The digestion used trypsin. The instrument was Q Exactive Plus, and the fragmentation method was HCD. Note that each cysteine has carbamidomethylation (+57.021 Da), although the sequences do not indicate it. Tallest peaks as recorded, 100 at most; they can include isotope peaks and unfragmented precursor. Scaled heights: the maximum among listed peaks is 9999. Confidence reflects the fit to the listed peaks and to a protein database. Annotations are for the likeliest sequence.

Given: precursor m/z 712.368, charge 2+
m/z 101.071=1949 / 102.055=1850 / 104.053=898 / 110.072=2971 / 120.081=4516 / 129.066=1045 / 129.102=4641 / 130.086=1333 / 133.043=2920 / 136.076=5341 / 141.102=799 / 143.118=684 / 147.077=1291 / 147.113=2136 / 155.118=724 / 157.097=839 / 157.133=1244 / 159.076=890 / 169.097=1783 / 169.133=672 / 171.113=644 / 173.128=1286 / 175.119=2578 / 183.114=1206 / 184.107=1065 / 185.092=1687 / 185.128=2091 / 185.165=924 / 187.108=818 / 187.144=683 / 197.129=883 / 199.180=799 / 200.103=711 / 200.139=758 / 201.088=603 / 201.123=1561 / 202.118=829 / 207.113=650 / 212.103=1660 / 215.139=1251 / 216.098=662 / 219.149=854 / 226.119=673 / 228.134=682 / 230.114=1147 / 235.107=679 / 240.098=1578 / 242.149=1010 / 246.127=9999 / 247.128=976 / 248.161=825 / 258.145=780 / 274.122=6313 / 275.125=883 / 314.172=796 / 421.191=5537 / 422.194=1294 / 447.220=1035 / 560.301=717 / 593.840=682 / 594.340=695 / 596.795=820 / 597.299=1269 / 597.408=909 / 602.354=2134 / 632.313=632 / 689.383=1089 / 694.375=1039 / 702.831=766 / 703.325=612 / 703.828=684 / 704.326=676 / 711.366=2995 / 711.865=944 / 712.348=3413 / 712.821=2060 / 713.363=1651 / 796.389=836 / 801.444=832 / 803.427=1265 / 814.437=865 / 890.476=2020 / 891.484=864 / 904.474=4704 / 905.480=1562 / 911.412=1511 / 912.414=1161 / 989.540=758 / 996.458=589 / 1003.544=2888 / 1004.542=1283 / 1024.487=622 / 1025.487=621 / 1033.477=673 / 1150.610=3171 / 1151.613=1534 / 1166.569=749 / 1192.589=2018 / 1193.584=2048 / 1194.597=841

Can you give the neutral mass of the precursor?
1422.721 Da, from (m/z − 1.00728) × 2.

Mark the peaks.
m/z 147.113: y(1)
m/z 248.161: y(2)
m/z 602.354: y(6)
m/z 689.383: y(7)
m/z 803.427: y(8)
m/z 904.474: y(9)
m/z 1003.544: y(10)
m/z 1150.610: y(11)
m/z 274.122: b(2)
m/z 421.191: b(3)
m/z 129.102: y(1)-H2O
m/z 130.086: y(1)-NH3
m/z 133.043: a(1)
m/z 246.127: a(2)
m/z 258.145: ASV internal
m/z 120.081: imm(F)
m/z 247.128: a(2) iso1
m/z 275.125: b(2) iso1
m/z 422.194: b(3) iso1
m/z 905.480: y(9) iso1
m/z 1004.542: y(10) iso1
m/z 1151.613: y(11) iso1

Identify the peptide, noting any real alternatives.
CLFVTNSPASVTK
P(correct): 99%

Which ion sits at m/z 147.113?
You are looking at y(1) at m/z 147.113, which corresponds to the last residue (K), charge 1+.

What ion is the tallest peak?
It is a(2) at m/z 246.127: the first 2 residues (CL), charge 1+, minus CO.

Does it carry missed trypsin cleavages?
No.

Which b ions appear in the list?
b2 and b3.